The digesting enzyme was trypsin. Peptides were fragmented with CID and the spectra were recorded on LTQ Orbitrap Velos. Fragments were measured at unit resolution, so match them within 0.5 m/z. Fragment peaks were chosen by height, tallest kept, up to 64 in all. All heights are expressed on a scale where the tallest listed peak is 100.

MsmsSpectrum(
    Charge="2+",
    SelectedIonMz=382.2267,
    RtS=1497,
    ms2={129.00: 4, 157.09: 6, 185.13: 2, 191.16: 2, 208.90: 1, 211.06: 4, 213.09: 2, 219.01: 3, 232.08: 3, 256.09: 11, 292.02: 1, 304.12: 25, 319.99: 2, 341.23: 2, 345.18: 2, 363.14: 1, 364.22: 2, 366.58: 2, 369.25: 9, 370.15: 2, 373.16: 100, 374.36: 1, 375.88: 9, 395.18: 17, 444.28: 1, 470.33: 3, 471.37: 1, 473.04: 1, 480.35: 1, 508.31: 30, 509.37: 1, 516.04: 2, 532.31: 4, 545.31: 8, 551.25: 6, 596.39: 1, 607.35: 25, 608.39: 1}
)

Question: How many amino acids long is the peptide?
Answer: Number of residues: 7.

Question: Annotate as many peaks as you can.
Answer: 232.08 -> y2 +GR, 395.18 -> y3 +Y, 508.31 -> y4 +I, 607.35 -> y5 +V, 304.12 -> y5++, 256.09 -> b3 +GVV, 369.25 -> b4 +I, 532.31 -> b5 +Y, 129.00 -> a2, 373.16 -> p-H2O++, 370.15 -> b4 isotope, 509.37 -> y4 isotope, 608.39 -> y5 isotope

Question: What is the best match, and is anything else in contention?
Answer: GVVIYGR
Reliability: 0.95
Runners-up: nothing close

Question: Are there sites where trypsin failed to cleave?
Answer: None present.

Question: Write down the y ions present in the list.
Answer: y2, y3, y4 and y5.

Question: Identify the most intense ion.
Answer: The ion p-H2O++ gives the peak at m/z 373.16; it corresponds to the whole peptide after loss of water.

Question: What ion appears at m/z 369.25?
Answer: The ion b4 gives the peak at m/z 369.25; it corresponds to the first 4 residues (GVVI), charge 1+.